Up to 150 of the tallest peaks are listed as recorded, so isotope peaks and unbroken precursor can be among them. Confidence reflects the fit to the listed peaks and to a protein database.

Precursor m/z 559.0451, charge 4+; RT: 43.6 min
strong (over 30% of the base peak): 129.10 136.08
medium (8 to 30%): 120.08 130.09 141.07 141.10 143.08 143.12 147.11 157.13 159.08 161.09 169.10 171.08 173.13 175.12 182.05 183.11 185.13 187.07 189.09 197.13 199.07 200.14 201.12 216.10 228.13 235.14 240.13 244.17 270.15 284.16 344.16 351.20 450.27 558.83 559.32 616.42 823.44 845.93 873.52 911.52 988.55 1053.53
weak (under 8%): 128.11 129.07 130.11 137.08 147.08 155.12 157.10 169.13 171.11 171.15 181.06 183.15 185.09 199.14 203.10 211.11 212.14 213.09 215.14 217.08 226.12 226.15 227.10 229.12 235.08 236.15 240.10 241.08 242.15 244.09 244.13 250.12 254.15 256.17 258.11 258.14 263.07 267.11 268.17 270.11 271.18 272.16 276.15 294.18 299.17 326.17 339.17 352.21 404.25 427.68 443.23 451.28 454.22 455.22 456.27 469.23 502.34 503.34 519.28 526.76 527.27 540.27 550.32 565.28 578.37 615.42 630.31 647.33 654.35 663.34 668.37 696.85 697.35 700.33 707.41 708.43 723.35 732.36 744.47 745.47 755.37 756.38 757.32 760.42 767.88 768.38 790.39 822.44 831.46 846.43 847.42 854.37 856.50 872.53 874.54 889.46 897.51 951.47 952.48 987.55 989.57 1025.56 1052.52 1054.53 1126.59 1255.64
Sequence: TSIAAVGVAAHETGHAIQDKEK (prob. 99%)
Elemental formula: C95H157N29O33; Theoretical neutral mass: 2232.1499 Da; Precursor mass error: +0.6 ppm; Explained intensity: 24%; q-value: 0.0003; Protein: Neutral zinc metallopeptidase (TDE_2163, Q73KQ4); Species: Treponema denticola
Fragment ions: 129.10 (y1-H2O), 130.09 (y1-NH3), 130.11 (y1-H2O 13C), 147.11 (y1), 161.09 (a2), 171.08 (b2-H2O), 189.09 (b2), 258.14 (y2-H2O), 276.15 (y2), 284.16 (b3-H2O), 404.25 (y3), 630.31 (y5-NH3), 647.33 (y5), 696.85 (y12++), 697.35 (y12++ 13C), 732.36 (y13++), 760.42 (y6), 767.88 (y14++), 768.38 (y14++ 13C), 831.46 (y7), 845.93 (y16++), 846.43 (y16++ 13C), 1126.59 (y10), 1255.64 (y11)
Likely interfering peptide: ADM[Oxidation]SSLTEDEKVGFK (3+, m/z 558.26): 187.07 (b2), 294.18 (y2), 351.20 (y3), 450.27 (y4), 578.37 (y5), 707.41 (y6), 822.44 (y7), 951.47 (y8), 1052.52 (y9)

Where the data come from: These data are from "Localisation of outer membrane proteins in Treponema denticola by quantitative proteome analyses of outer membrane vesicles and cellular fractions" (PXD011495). The biological source of the sample is Treponema denticola ATCC 35405. Experimental condition: strain: ATCC 35405. Proteolysis was carried out with trypsin. The measurements used Q Exactive as the mass spectrometer and HCD for fragmentation.